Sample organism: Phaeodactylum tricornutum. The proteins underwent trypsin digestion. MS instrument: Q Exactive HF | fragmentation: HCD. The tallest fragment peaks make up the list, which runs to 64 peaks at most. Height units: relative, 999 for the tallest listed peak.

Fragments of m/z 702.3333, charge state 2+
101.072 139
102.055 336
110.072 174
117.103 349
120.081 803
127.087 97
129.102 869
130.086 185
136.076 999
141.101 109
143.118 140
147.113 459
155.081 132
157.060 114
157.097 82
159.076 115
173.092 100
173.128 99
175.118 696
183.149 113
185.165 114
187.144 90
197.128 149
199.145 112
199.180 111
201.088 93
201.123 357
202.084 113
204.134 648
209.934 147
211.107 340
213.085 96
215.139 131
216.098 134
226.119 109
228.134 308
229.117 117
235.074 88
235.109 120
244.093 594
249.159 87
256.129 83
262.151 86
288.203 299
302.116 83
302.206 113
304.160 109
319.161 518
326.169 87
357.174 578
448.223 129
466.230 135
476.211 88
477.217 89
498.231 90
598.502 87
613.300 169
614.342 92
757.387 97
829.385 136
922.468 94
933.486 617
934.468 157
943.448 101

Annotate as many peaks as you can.
147.113 (y1) | 204.134 (y2) | 319.161 (y3) | 466.230 (y4) | 613.300 (y5) | 228.134 (b2) | 129.102 (y1-H2O) | 130.086 (y1-NH3) | 448.223 (y4-H2O) | 211.107 (b2-NH3) | 101.072 (imm(Q)) | 102.055 (imm(E)) | 120.081 (imm(F))

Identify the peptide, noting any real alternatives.
VQSM[Oxidation]LSEFFN[Deamidated]GK
Match probability: 99%

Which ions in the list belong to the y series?
y1, y2, y3, y4 and y5.